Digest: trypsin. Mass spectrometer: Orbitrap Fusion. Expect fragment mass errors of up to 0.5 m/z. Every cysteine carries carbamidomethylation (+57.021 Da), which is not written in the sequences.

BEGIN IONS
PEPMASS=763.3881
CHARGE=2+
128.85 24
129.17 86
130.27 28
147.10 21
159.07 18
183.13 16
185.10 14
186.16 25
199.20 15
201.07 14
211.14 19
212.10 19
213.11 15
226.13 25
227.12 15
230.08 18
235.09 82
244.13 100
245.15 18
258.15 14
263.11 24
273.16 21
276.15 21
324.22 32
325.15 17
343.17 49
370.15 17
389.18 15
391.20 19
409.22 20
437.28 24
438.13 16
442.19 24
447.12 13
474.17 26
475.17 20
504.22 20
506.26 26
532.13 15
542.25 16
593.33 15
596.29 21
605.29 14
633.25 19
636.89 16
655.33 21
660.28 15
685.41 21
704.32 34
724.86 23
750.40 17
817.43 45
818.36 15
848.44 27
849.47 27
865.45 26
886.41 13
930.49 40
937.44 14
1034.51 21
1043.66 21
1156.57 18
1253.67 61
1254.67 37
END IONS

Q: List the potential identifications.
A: {"DFQTWYSGVVVPK": "almost certain"}

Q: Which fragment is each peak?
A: 244.13: y(2), 129.17: y(1)-18, 235.09: a(2), 343.17: y(3), 848.44: y(8), 474.17: b(4)-18, 226.13: y(2)-18, 263.11: b(2), 442.19: y(4), 1034.51: y(9), 147.10: y(1), 685.41: y(7), 391.20: b(3), 159.07: W immonium, 660.28: b(5)-18

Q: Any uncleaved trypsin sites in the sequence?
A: Missed sites: 0.